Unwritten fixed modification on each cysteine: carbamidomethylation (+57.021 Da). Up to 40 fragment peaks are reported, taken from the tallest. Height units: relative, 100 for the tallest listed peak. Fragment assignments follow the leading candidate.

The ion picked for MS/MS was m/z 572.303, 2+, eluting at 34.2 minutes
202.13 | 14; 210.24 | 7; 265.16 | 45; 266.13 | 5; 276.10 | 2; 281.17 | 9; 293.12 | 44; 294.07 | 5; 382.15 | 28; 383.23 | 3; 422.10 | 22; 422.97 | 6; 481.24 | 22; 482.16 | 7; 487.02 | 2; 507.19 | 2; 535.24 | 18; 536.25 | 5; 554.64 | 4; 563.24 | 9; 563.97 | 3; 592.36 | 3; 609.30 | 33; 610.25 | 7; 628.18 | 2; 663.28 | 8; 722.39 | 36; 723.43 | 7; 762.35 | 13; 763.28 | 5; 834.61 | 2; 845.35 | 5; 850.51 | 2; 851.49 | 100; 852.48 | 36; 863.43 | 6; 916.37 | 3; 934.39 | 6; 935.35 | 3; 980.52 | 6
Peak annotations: [(210.24, "y2"), (281.17, "y3"), (382.15, "y4"), (481.24, "y5"), (609.30, "y6"), (722.39, "y7"), (851.49, "y8"), (980.52, "y9"), (293.12, "b2"), (422.10, "b3"), (535.24, "b4"), (663.28, "b5"), (762.35, "b6"), (863.43, "b7"), (934.39, "b8"), (592.36, "y6-NH3"), (276.10, "b2-NH3"), (845.35, "b7-H2O"), (916.37, "b8-H2O"), (265.16, "a2"), (507.19, "a4"), (563.24, "prec-H2O(2+)"), (383.23, "y4 isotope"), (422.97, "b3 isotope"), (482.16, "y5 isotope"), (536.25, "b4 isotope"), (610.25, "y6 isotope"), (723.43, "y7 isotope"), (763.28, "b6 isotope"), (852.48, "y8 isotope"), (935.35, "b8 isotope")]
Candidate: YEELQVTAGK[Label:13C(6)]
Conf.: near certain
Alternative assignments: none in contention
Chemical formula: C44[13C]6H80N12O18
Calculated mass: 1142.5915 Da
Share of listed intensity explained: 93%
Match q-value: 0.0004
Observed mass: 1142.591 Da
Order not shown by the fragments: G9-K10

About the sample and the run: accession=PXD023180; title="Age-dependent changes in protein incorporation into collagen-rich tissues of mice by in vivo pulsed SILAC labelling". Species sampled: Mus musculus. Proteins were cut into peptides with trypsin. Note that fragmentation was by CID. Fragments were measured at unit resolution, so match them within 0.5 m/z.